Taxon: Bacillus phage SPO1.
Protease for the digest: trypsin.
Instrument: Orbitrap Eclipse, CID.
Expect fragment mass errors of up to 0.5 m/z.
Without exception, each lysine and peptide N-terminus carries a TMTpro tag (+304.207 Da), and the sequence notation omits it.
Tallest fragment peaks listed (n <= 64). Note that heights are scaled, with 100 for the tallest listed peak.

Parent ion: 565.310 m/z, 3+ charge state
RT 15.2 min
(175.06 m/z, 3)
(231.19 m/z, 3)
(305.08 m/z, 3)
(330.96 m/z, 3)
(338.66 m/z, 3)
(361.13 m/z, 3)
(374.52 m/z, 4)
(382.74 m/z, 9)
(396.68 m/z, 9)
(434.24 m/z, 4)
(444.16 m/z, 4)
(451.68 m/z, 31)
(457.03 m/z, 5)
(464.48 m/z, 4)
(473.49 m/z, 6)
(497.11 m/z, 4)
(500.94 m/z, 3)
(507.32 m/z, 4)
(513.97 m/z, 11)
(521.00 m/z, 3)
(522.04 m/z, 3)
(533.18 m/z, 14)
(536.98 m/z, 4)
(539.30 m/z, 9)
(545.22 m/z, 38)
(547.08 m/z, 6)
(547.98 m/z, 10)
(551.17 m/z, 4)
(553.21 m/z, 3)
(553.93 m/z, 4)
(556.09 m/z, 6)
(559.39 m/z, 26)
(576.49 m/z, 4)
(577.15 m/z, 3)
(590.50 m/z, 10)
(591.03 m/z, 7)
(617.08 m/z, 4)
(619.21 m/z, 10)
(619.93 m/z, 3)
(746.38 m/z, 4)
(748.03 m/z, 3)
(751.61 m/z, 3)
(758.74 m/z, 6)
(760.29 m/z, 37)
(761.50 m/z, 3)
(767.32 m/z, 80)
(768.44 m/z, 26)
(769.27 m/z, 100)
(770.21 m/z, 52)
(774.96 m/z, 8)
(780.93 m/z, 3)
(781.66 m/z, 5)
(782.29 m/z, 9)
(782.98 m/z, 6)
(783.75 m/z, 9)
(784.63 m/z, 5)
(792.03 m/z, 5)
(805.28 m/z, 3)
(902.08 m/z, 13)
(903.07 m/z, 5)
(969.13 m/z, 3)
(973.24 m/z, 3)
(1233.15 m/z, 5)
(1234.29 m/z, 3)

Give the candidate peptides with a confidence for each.
RPYAPGPHGPGQR - firm

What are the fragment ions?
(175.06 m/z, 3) y1
(231.19 m/z, 3) b1 2+
(305.08 m/z, 3) ?
(330.96 m/z, 3) ?
(338.66 m/z, 3) ?
(361.13 m/z, 3) ?
(374.52 m/z, 4) ?
(382.74 m/z, 9) ?
(396.68 m/z, 9) b4 2+
(434.24 m/z, 4) ?
(444.16 m/z, 4) ?
(451.68 m/z, 31) y9 2+
(457.03 m/z, 5) ?
(464.48 m/z, 4) ?
(473.49 m/z, 6) ?
(497.11 m/z, 4) ?
(500.94 m/z, 3) ?
(507.32 m/z, 4) ?
(513.97 m/z, 11) ?
(521.00 m/z, 3) ?
(522.04 m/z, 3) ?
(533.18 m/z, 14) ?
(536.98 m/z, 4) ?
(539.30 m/z, 9) ?
(545.22 m/z, 38) ?
(547.08 m/z, 6) ?
(547.98 m/z, 10) ?
(551.17 m/z, 4) ?
(553.21 m/z, 3) ?
(553.93 m/z, 4) ?
(556.09 m/z, 6) ?
(559.39 m/z, 26) precursor-H2O 3+
(576.49 m/z, 4) ?
(577.15 m/z, 3) ?
(590.50 m/z, 10) ?
(591.03 m/z, 7) b8 2+
(617.08 m/z, 4) ?
(619.21 m/z, 10) b9 2+
(619.93 m/z, 3) ?
(746.38 m/z, 4) ?
(748.03 m/z, 3) ?
(751.61 m/z, 3) ?
(758.74 m/z, 6) ?
(760.29 m/z, 37) b12 2+
(761.50 m/z, 3) ?
(767.32 m/z, 80) ?
(768.44 m/z, 26) ?
(769.27 m/z, 100) ?
(770.21 m/z, 52) ?
(774.96 m/z, 8) ?
(780.93 m/z, 3) ?
(781.66 m/z, 5) ?
(782.29 m/z, 9) ?
(782.98 m/z, 6) ?
(783.75 m/z, 9) ?
(784.63 m/z, 5) ?
(792.03 m/z, 5) ?
(805.28 m/z, 3) y8
(902.08 m/z, 13) ?
(903.07 m/z, 5) ?
(969.13 m/z, 3) ?
(973.24 m/z, 3) ?
(1233.15 m/z, 5) ?
(1234.29 m/z, 3) ?

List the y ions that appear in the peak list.
y1, y8 and y9.

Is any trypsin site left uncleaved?
No.